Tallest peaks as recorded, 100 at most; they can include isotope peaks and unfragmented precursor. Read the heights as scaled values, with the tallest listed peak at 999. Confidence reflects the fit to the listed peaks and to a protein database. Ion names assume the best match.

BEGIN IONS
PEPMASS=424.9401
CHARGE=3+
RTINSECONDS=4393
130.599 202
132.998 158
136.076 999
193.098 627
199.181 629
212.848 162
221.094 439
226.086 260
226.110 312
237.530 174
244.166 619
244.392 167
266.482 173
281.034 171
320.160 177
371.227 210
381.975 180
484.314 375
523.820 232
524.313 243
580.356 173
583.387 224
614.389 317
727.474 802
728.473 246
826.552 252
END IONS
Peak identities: y2 = 244.17 | y5 = 614.39 | y6 = 727.47 | y7 = 826.55 | y9 2+ = 523.82 | y10 2+ = 580.36 | a2 = 199.18 | GY-CO internal = 193.10 | GY internal = 221.09 | GYV internal = 320.16 | LEK internal = 371.23 | LEKL internal = 484.31 | imm Y = 136.08 | y6 isotope = 728.47
Candidate: ILGYVLEKLPK - 0.99
Error: +10.3 ppm | Explained intensity: 72% | Backbone bonds with an ion: 6 of 10 | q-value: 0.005 | Protein match: Titin (TTN, A0ABM5EUM0) | Observed mass: 1271.798 Da

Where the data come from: Species listed for the study: Anolis carolinensis and Pogona vitticeps. Sample conditions: material: back skin. The digest was prepared with trypsin. Instrument: Orbitrap Exploris 480, HCD.